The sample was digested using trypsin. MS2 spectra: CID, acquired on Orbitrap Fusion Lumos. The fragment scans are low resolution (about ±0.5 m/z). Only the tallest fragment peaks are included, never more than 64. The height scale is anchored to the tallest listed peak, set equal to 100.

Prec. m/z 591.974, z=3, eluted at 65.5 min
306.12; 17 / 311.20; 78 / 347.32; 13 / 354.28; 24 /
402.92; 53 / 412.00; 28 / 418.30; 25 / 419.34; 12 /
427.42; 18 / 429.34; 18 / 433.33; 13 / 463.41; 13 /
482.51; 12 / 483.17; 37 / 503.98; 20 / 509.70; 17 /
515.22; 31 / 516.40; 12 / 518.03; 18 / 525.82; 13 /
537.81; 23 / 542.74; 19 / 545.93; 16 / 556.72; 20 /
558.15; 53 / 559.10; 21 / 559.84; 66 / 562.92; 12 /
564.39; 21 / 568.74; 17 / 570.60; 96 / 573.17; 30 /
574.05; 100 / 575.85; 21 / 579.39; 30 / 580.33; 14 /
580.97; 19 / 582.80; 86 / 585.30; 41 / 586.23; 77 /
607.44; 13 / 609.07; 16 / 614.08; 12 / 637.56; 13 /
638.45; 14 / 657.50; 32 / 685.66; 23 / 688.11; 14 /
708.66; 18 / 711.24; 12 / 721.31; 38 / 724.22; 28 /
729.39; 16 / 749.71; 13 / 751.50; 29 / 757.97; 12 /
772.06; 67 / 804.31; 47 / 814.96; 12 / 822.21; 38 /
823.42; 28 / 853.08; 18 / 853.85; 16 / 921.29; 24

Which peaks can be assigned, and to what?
{"483.17": "y4", "724.22": "y6", "427.42": "y7^2", "558.15": "b3", "721.31": "b4", "822.21": "b5", "921.29": "b6", "525.82": "b7^2", "772.06": "b11^2", "804.31": "b5-H2O", "586.23": "precursor-H2O^3", "559.10": "b3 isotope"}

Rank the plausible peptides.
{"[+229.1629]-AQEYTVEQLNHGR": "secure"}